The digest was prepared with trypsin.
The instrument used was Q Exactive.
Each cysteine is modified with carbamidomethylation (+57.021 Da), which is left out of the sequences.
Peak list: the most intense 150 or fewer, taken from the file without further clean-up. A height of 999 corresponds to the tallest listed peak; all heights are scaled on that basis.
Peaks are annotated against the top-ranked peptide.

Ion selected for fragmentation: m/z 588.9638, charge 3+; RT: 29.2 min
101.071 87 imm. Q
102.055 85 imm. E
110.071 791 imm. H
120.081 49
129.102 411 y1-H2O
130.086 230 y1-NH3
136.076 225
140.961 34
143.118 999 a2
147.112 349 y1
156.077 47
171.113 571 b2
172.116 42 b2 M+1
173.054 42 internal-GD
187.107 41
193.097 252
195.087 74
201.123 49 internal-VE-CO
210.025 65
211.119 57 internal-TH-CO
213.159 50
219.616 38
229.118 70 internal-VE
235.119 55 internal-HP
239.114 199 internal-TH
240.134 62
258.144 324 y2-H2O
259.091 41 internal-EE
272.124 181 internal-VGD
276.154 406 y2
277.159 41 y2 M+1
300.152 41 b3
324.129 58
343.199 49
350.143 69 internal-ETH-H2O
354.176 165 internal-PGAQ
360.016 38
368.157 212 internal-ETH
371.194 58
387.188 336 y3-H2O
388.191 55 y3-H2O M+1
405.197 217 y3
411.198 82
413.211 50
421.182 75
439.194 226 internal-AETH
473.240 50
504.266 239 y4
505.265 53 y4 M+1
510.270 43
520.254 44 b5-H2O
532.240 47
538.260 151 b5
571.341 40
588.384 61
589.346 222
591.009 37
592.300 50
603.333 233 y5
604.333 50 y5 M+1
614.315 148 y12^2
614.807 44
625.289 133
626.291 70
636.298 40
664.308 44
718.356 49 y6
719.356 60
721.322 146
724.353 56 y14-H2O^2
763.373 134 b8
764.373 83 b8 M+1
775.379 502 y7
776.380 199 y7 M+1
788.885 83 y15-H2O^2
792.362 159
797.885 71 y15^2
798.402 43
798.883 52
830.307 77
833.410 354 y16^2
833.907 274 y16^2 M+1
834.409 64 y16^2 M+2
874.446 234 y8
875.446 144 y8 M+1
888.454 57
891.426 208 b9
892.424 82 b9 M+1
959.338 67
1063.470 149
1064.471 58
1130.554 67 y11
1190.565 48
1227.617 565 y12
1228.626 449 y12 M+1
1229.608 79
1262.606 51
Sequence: VAETHPGAQVGDVVEEK (99%)
Elemental formula: C75H121N21O28
Calculated mass: 1763.8690 Da
Explained intensity: 77%
Bonds covered: 14 of 16